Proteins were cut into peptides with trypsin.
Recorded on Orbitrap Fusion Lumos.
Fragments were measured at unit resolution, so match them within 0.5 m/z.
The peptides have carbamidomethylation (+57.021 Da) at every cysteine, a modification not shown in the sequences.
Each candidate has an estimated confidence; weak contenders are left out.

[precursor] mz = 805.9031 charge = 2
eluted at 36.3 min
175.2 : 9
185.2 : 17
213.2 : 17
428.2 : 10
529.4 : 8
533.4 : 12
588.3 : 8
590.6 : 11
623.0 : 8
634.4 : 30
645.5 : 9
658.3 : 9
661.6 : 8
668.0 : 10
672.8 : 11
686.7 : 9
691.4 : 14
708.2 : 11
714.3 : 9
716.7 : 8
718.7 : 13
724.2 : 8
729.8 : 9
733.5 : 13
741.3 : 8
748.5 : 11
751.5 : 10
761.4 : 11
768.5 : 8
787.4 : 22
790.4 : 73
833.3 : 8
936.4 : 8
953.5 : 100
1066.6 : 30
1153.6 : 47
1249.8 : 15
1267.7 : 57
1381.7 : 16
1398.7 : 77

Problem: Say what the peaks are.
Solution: 953.5 y(8), 1398.7 y(12), 790.4 y(7), 1267.7 y(11), 1153.6 y(10), 1066.6 y(9), 634.4 y(5), 185.2 a(2), 213.2 b(2), 1381.7 y(12)-NH3, 733.5 y(6), 533.4 y(4), 175.2 y(1), 658.3 b(6)

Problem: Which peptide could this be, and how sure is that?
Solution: VIMNSLYGVTGWDR
How sure: 0.99

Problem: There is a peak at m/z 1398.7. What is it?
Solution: You are looking at y(12) at m/z 1398.7, which corresponds to the last 12 residues (MNSLYGVTGWDR), charge 1+.

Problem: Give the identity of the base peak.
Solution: That peak, m/z 953.5, is y(8): the last 8 residues (YGVTGWDR), charge 1+.

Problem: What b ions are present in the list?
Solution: b2 and b6.